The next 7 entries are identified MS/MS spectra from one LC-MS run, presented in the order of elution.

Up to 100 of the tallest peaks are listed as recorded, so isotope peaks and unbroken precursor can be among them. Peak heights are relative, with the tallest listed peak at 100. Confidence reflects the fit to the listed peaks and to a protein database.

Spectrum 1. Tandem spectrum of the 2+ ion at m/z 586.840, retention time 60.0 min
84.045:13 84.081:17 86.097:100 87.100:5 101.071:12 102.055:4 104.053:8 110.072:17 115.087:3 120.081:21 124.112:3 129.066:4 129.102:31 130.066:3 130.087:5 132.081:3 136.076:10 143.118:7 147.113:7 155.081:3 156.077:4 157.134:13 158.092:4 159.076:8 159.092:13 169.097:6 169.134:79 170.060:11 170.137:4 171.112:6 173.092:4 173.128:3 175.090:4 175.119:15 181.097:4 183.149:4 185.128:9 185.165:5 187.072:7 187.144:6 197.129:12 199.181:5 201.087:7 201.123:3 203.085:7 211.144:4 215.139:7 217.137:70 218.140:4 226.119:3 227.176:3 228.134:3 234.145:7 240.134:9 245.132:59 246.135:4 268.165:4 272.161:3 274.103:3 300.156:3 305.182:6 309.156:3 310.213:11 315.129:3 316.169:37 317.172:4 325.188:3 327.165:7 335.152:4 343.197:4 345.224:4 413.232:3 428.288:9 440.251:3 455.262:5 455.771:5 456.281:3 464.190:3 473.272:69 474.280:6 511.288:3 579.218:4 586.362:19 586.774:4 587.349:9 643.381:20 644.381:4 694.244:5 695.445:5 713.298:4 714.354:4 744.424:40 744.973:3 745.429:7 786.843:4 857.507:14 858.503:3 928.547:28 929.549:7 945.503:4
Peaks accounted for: 147.113 y1 +K, 234.145 y2 +S, 305.182 y3 +A, 473.272 y5 +PA, 643.381 y7 +GL, 744.424 y8 +T, 857.507 y9 +L, 928.547 y10 +A, 245.132 b2 +LM, 316.169 b3 +A, 129.102 y1-H2O, 130.087 y1-NH3, 455.262 y5-H2O, 455.771 y10-H2O 2+, 217.137 a2, 143.118 int(GL-CO), 157.134 int(AL-CO), 159.076 int(TG), 169.097 int(PA), 171.112 int(GL), 175.090 int(MA-CO), 183.149 int(LP-CO), 185.128 int(AL), 187.144 int(LT-CO), 197.129 int(LT-H2O), 203.085 int(MA), 211.144 int(LP), 215.139 int(LT), 240.134 int(PAA), 268.165 int(GLP), 272.161 int(LTG), 327.165 int(PAAS), 343.197 int(ALTG), 84.081 Imm-K-NH3, 86.097 Imm-L/I, 104.053 Imm-M, 87.100 Imm-L/I iso1, 218.140 a2 iso1, 246.135 b2 iso1, 317.172 b3 iso1, 474.280 y5 iso1, 644.381 y7 iso1, 745.429 y8 iso1, 858.503 y9 iso1, 929.549 y10 iso1
Peptide call: LMALTGLPAASK
Probability correct: 99%
Chemical formula: C52H93N13O15S | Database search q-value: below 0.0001 | Measured neutral mass: 1171.665 Da

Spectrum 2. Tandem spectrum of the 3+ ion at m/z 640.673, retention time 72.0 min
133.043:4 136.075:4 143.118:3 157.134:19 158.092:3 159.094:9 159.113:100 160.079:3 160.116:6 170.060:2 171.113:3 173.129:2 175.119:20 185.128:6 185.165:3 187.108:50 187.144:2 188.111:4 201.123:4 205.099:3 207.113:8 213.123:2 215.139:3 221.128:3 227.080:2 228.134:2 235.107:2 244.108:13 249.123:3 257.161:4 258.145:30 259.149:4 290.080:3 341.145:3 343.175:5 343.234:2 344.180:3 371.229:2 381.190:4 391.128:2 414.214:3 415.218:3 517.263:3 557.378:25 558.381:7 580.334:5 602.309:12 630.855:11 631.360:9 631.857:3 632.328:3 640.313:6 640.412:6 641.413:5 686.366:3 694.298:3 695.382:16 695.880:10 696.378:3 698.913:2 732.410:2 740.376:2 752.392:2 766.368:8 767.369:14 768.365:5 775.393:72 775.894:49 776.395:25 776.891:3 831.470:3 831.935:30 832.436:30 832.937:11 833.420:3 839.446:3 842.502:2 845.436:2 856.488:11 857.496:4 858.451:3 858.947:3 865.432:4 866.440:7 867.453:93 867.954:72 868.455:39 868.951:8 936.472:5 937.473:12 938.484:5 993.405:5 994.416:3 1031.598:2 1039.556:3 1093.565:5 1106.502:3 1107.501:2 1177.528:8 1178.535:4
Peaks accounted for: 175.119 y1 +R, 557.378 y5, 856.488 y8 +PSD, 580.334 y10 2+ +FR, 630.855 y11 2+ +T, 695.382 y12 2+ +E, 775.393 y13 2+ +C[+57.0215], 831.935 y14 2+ +I, 867.453 y15 2+ +A, 187.108 b2 +SV, 258.145 b3 +A, 371.229 b4 +I, 767.369 b14 2+, 158.092 y1-NH3, 257.161 y2-NH3, 686.366 y12-H2O 2+, 858.451 y15-H2O 2+, 159.113 a2, 343.234 a4, 143.118 int(VA-CO), 157.134 int(AI-CO), 171.113 int(VA), 185.128 int(AI), 221.128 int(TF-CO), 249.123 int(TF), 290.080 int(C[+57.0215]E), 391.128 int(C[+57.0215]ET), 133.043 Imm-C(cam), 160.116 a2 iso1, 188.111 b2 iso1, 259.149 b3 iso1, 558.381 y5 iso1, 631.360 y11 2+ iso1, 631.857 y11 2+ iso2, 695.880 y12 2+ iso1, 696.378 y12 2+ iso2, 775.894 y13 2+ iso1, 776.395 y13 2+ iso2, 776.891 y13 2+ iso3, 832.436 y14 2+ iso1, 832.937 y14 2+ iso2, 857.496 y8 iso1, 858.947 y15-H2O 2+ iso1, 867.954 y15 2+ iso1, 868.455 y15 2+ iso2, 868.951 y15 2+ iso3
Peptide call: SVAIC[+57.0215]ETFRPSDLGLVR
Probability correct: 99%
Chemical formula: C83H138N24O26S | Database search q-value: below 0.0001 | Measured neutral mass: 1918.997 Da
Probably mixed in: WGVAVAC[+57.0215]AFAAR, charge 2, m/z 639.82; its peaks: 244.108 b2, 343.175 b3, 414.214 b4, 766.368 y7, 865.432 y8, 936.472 y9

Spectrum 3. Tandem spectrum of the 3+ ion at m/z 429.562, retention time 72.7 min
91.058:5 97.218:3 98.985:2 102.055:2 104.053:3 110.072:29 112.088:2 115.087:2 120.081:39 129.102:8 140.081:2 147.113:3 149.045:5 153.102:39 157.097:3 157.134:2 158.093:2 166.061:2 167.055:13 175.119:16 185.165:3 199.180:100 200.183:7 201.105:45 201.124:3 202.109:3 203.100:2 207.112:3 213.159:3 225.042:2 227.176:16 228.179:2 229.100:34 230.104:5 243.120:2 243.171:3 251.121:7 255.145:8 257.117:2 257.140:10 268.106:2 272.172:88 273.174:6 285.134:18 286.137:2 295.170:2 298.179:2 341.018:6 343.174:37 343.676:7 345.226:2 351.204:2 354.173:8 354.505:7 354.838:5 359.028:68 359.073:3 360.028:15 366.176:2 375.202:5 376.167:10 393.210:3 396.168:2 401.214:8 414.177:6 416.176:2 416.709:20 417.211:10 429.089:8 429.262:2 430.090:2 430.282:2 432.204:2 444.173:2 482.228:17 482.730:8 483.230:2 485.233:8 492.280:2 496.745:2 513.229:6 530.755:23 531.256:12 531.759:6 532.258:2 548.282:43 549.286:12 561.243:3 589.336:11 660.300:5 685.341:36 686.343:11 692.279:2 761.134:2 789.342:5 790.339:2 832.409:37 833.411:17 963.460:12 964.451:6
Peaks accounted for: 175.119 y1 +R, 272.172 y2 +P, 401.214 y3 +E, 548.282 y4 +F, 685.341 y5 +H, 343.174 y5 2+, 832.409 y6 +F, 416.709 y6 2+, 482.228 y7 2+ +M, 530.755 y8 2+ +P, 354.173 y8 3+, 227.176 b2 +LL, 158.093 y1-NH3, 255.145 y2-NH3, 199.180 a2, 201.105 int(PM-CO), 229.100 int(PM), 257.140 int(FH-CO), 285.134 int(FH), 376.167 int(PMF), 396.168 int(HFE-H2O), 414.177 int(HFE), 416.176 int(MFH), 432.204 int(FHF), 513.229 int(PMFH), 561.243 int(FHFE), 660.300 int(PMFHF), 789.342 int(PMFHFE), 102.055 Imm-E, 104.053 Imm-M, 110.072 Imm-H, 112.088 Imm-R-NH3, 120.081 Imm-F, 200.183 a2 iso1, 202.109 int(PM-CO) iso1, 228.179 b2 iso1, 230.104 int(PM) iso1, 273.174 y2 iso1, 286.137 int(FH) iso1, 343.676 y5 2+ iso1, 354.505 y8 3+ iso1, 354.838 y8 3+ iso2, 417.211 y6 2+ iso1, 482.730 y7 2+ iso1, 483.230 y7 2+ iso2, 531.256 y8 2+ iso1, 531.759 y8 2+ iso2, 532.258 y8 2+ iso3, 549.286 y4 iso1, 686.343 y5 iso1, 790.339 int(PMFHFE) iso1, 833.411 y6 iso1
Peptide call: LLPMFHFEPR
Probability correct: 99%
Chemical formula: C62H91N15O13S | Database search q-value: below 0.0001 | Measured neutral mass: 1285.664 Da

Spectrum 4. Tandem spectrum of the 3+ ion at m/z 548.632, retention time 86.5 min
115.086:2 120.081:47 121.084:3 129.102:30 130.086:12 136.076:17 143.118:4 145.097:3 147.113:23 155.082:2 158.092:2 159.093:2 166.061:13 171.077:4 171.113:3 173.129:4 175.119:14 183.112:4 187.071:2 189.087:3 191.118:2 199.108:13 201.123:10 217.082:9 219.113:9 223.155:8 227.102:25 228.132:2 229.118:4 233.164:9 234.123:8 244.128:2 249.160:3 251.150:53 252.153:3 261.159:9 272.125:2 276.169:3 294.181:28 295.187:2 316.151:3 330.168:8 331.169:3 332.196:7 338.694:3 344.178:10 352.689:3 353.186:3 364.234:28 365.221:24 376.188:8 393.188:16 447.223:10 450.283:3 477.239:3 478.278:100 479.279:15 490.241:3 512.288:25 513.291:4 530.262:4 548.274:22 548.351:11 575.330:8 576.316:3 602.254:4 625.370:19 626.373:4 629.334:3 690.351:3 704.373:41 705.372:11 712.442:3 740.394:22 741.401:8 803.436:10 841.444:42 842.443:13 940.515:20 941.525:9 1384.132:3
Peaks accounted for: 147.113 y1 +K, 294.181 y2 +F, 365.221 y3 +A, 183.112 y3 2+, 512.288 y4 +F, 625.370 y5 +L, 740.394 y6 +D, 841.444 y7 +T, 940.515 y8 +V, 251.150 b2 +IH, 364.234 b3 +I, 478.278 b4 +N, 575.330 b5 +P, 704.373 b6 +E, 352.689 b6 2+, 803.436 b7 +V, 129.102 y1-H2O, 130.086 y1-NH3, 276.169 y2-H2O, 344.178 b6-NH3 2+, 223.155 a2, 450.283 a4, 173.129 int(VT-CO), 189.087 int(TD-CO), 191.118 int(FA-CO), 199.108 int(PE-CO), 201.123 int(VT), 217.082 int(TD), 219.113 int(FA), 227.102 int(PE), 229.118 int(EV), 233.164 int(LF-CO), 261.159 int(LF), 316.151 int(VTD), 330.168 int(EVT), 332.196 int(LFA), 376.188 int(DLF), 447.223 int(DLFA), 120.081 Imm-F, 121.084 Imm-F iso1, 252.153 b2 iso1, 295.187 y2 iso1, 331.169 int(EVT) iso1, 479.279 b4 iso1, 513.291 y4 iso1, 626.373 y5 iso1, 705.372 b6 iso1, 741.401 y6 iso1, 842.443 y7 iso1, 941.525 y8 iso1
Peptide call: IHINPEVTDLFAFK
Probability correct: 99%
Chemical formula: C78H118N18O21 | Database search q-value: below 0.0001 | Measured neutral mass: 1642.874 Da

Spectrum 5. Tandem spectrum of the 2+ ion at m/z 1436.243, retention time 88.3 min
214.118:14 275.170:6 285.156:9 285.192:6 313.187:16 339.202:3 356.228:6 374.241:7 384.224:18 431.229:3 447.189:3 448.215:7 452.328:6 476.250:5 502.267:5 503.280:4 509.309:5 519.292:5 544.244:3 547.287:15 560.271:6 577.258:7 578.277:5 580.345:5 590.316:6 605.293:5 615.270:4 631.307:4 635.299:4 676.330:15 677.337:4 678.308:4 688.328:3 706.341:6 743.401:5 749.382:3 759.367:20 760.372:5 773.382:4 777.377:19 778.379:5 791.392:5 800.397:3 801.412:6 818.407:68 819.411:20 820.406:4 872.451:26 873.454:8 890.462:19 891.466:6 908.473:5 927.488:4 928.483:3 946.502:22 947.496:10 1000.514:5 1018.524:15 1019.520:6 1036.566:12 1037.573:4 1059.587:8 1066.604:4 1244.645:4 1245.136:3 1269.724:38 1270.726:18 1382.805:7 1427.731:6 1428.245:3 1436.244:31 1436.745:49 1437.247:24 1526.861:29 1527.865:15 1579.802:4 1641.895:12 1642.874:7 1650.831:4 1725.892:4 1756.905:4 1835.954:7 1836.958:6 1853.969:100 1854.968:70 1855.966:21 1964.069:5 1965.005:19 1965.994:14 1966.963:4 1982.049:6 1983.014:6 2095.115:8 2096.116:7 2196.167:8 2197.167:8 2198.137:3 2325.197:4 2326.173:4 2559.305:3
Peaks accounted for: 275.170 y3 +AGK, 374.241 y4 +V, 503.280 y5 +E, 590.316 y6 +S, 818.407 y8 +PM, 946.502 y9 +K, 1059.587 y10 +L, 1269.724 y12 +PL, 1382.805 y13 +L, 1526.861 y15 +GS, 1641.895 y16 +D, 1756.905 y17 +D, 1853.969 y18 +P, 927.488 y18 2+, 1982.049 y19 +Q, 2095.115 y20 +L, 2196.167 y21 +T, 2325.197 y22 +E, 1244.645 y23 2+ +Y, 2559.305 y24 +A, 214.118 b3 +AAA, 313.187 b4 +V, 384.224 b5 +A, 547.287 b6 +Y, 676.330 b7 +E, 777.377 b8 +T, 890.462 b9 +L, 1018.524 b10 +Q, 356.228 y4-H2O, 800.397 y8-H2O, 1835.954 y18-H2O, 1965.005 y19-NH3, 759.367 b8-H2O, 872.451 b9-H2O, 1000.514 b10-H2O, 285.192 a4, 519.292 a6, 749.382 a8, 1427.731 parent-NH3 2+, 1436.244 parent 2+, 339.202 int(LQP), 447.189 int(MSEV), 544.244 int(PMSEV), 677.337 b7 iso1, 760.372 b8-H2O iso1, 778.379 b8 iso1, 819.411 y8 iso1, 873.454 b9-H2O iso1, 891.466 b9 iso1, 1019.520 b10 iso1, 1245.136 y23 2+ iso1, 1270.726 y12 iso1, 1428.245 parent-NH3 2+ iso1, 1436.745 parent 2+ iso1, 1437.247 parent 2+ iso2, 1527.865 y15 iso1, 1836.958 y18-H2O iso1, 1854.968 y18 iso1, 1855.966 y18 iso2, 1965.994 y19-NH3 iso1, 2096.116 y20 iso1, 2197.167 y21 iso1
Peptide call: AAAVAYETLQPDDGSLPLLKPMSEVAGK
Probability correct: 99%
Chemical formula: C127H207N31O42S | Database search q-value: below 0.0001 | Measured neutral mass: 2870.471 Da

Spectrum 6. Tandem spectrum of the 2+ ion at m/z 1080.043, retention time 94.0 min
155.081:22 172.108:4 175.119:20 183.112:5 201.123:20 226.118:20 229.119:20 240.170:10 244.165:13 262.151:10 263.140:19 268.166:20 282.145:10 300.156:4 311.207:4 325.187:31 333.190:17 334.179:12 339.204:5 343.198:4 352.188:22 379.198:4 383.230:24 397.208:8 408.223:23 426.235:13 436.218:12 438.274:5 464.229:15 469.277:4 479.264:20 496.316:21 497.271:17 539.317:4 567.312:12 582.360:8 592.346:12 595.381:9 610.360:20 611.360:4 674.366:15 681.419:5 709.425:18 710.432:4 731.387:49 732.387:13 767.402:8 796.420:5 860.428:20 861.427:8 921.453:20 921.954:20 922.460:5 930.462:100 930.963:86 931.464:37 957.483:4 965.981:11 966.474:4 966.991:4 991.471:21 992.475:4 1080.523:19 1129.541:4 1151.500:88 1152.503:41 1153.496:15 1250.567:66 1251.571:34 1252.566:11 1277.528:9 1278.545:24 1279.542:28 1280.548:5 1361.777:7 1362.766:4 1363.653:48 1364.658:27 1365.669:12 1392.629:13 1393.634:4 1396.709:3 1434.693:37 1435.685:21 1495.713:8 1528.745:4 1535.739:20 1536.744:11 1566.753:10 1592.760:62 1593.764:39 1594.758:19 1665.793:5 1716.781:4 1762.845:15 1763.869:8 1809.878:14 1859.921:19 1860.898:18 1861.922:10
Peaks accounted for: 175.119 y1 +R, 262.151 y2 +S, 333.190 y3 +A, 464.229 y4 +M, 674.366 y6 +PI, 731.387 y7 +G, 860.428 y8 +E, 991.471 y9 +M, 1151.500 y10 +C[+57.0215], 1250.567 y11 +V, 1363.653 y12 +L, 1434.693 y13 +A, 1535.739 y14 +T, 1592.760 y15 +G, 1859.921 y18 +PGL, 930.462 y18 2+, 965.981 y19 2+ +A, 229.119 b2 +EV, 300.156 b3 +A, 397.208 b4 +P, 567.312 b6 +GL, 796.420 b9 +GTA, 921.453 y18-H2O 2+, 282.145 b3-H2O, 379.198 b4-H2O, 436.218 b5-H2O, 201.123 a2, 539.317 a6, 155.081 int(PG), 226.118 int(APG), 268.166 int(VAP), 325.187 int(VAPG), 339.204 int(APGL), 343.198 int(LGTA), 426.235 int(PGLGT), 497.271 int(PGLGTA), 732.387 y7 iso1, 861.427 y8 iso1, 921.954 y18-H2O 2+ iso1, 922.460 y18-H2O 2+ iso2, 930.963 y18 2+ iso1, 931.464 y18 2+ iso2, 992.475 y9 iso1, 1152.503 y10 iso1, 1153.496 y10 iso2, 1251.571 y11 iso1, 1252.566 y11 iso2, 1364.658 y12 iso1, 1365.669 y12 iso2, 1435.685 y13 iso1, 1536.744 y14 iso1, 1593.764 y15 iso1, 1594.758 y15 iso2
Peptide call: EVAPGLGTALVC[+57.0215]MEGPIMASR
Probability correct: 90%
Chemical formula: C91H155N25O29S3 | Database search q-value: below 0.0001 | Measured neutral mass: 2158.071 Da

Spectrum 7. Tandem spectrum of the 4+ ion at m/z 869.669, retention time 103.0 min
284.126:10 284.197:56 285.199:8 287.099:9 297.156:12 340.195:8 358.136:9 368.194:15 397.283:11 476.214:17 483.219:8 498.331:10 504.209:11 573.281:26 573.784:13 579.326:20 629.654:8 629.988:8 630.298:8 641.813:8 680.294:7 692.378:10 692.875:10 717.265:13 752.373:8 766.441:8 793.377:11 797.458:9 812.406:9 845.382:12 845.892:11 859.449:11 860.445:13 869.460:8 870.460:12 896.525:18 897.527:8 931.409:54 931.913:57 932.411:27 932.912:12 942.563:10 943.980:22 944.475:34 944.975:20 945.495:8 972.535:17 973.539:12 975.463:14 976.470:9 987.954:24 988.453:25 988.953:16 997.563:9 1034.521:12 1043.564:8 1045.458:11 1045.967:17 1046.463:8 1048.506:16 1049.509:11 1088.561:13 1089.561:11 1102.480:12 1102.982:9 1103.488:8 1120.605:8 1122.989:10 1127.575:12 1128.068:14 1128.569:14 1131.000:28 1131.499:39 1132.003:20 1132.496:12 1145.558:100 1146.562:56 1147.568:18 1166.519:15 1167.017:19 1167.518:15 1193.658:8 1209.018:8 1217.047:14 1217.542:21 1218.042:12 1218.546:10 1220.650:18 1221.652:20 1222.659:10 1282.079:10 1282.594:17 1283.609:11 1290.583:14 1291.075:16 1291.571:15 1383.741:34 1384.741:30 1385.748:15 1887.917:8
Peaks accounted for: 579.326 y5, 1048.506 y10, 1145.558 y11 +P, 573.281 y11 2+, 641.813 y12 2+ +H, 845.382 y15 2+ +FME, 931.409 y17 2+ +GD, 987.954 y18 2+ +I, 1045.458 y19 2+ +D, 1102.480 y20 2+ +N, 1131.000 y21 2+ +G, 1166.519 y22 2+ +A, 1217.047 y23 2+ +T, 1290.583 y24 2+ +F, 284.197 b3 +AVL, 397.283 b4 +L, 498.331 b5 +T, 797.458 b9, 896.525 b10 +V, 1282.079 y24-NH3 2+, 287.099 int(GND), 358.136 int(AGND), 285.199 b3 iso1, 573.784 y11 2+ iso1, 897.527 b10 iso1, 931.913 y17 2+ iso1, 932.411 y17 2+ iso2, 932.912 y17 2+ iso3, 988.453 y18 2+ iso1, 988.953 y18 2+ iso2, 1045.967 y19 2+ iso1, 1046.463 y19 2+ iso2, 1049.509 y10 iso1, 1102.982 y20 2+ iso1, 1103.488 y20 2+ iso2, 1131.499 y21 2+ iso1, 1132.003 y21 2+ iso2, 1132.496 y21 2+ iso3, 1146.562 y11 iso1, 1147.568 y11 iso2, 1167.017 y22 2+ iso1, 1167.518 y22 2+ iso2, 1217.542 y23 2+ iso1, 1218.042 y23 2+ iso2, 1218.546 y23 2+ iso3, 1291.075 y24 2+ iso1, 1291.571 y24 2+ iso2
Peptide call: AVLLTGAGNVFTAGNDIGDFMEHPPAGEDSAVFR
Probability correct: 99%
Chemical formula: C153H231N41O50S | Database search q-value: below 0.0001 | Measured neutral mass: 3474.647 Da

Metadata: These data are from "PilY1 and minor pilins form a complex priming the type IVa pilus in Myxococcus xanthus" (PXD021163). Sample organism: Myxococcus xanthus DK 1622. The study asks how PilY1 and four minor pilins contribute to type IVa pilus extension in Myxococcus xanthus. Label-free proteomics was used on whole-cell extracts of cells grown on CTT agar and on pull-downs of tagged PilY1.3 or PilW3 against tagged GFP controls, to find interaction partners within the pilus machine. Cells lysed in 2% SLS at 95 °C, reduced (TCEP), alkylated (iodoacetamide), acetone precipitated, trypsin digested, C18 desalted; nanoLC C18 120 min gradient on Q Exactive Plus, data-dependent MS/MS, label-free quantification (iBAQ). Sample details: strain: DK1622 derivative. Digestion enzyme: trypsin.